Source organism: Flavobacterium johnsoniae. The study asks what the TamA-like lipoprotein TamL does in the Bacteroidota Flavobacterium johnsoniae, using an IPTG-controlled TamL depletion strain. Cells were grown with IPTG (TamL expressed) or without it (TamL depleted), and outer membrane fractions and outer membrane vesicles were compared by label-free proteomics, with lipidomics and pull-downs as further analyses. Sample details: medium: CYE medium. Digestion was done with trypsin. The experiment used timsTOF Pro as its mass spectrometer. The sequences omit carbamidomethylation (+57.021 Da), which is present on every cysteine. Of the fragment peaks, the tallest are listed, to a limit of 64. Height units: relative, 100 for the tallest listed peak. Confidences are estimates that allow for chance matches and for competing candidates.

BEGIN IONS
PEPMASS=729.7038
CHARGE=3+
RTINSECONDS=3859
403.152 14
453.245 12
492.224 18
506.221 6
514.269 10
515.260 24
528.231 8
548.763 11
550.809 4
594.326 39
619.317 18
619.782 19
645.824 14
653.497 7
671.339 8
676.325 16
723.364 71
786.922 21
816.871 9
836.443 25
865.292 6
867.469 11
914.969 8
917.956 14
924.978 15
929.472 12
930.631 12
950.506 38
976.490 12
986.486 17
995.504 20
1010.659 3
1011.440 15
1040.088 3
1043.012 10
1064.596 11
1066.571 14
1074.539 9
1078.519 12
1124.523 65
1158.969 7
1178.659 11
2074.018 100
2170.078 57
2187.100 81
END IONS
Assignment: ISEEGTHQELINLENGIYK
Assignment confidence: 90%
Molecular formula: C95H151N25O34; Monoisotopic mass: 2186.0855 Da; Matched intensity: 53%
Identified fragments:
m/z 506.221: b9(2+)
m/z 594.326: y5
m/z 619.317: b11(2+)
m/z 676.325: b12(2+)
m/z 723.364: y6
m/z 836.443: y7
m/z 929.472: y16(2+)
m/z 950.506: y8
m/z 1011.440: b9
m/z 1124.523: b10
m/z 2074.018: y18
m/z 2187.100: precursor